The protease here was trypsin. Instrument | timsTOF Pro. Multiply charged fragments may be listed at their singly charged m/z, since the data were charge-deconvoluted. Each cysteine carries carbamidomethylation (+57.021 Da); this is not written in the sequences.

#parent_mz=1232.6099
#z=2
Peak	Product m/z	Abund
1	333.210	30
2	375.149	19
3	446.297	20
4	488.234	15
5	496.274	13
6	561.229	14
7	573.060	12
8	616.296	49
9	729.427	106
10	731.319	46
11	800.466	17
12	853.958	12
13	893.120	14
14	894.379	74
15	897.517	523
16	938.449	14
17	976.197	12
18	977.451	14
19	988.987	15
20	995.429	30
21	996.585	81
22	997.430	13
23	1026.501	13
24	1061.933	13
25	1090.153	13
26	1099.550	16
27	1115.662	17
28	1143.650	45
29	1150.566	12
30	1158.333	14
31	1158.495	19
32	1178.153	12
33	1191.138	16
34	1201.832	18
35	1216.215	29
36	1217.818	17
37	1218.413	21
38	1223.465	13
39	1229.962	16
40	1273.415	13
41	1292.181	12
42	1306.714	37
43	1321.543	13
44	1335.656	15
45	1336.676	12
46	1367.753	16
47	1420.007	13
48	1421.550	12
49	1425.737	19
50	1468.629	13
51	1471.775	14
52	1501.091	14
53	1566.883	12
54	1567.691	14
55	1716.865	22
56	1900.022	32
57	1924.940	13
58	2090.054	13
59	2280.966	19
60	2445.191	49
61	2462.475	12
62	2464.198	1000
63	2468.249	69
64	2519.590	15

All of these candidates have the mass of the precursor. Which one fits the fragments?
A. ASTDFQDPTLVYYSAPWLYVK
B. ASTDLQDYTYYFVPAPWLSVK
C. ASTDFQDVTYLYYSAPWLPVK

ASTDLQDYTYYFVPAPWLSVK, listed as B. Matched b and y ions: 2 for A, 20 for B and 4 for C.

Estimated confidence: firm
Explained peaks:
  333.210 y3
  375.149 b4
  446.297 y4
  488.234 b5
  616.296 b6
  729.427 y6
  731.319 b7
  800.466 y7
  894.379 b8
  897.517 y8
  988.987 y16^2
  995.429 b9
  996.585 y9
  1143.650 y10
  1158.495 b10
  1306.714 y11
  1321.543 b11
  1468.629 b12
  1567.691 b13
  1716.865 y14-NH3
  2090.054 y17
  2464.198 precursor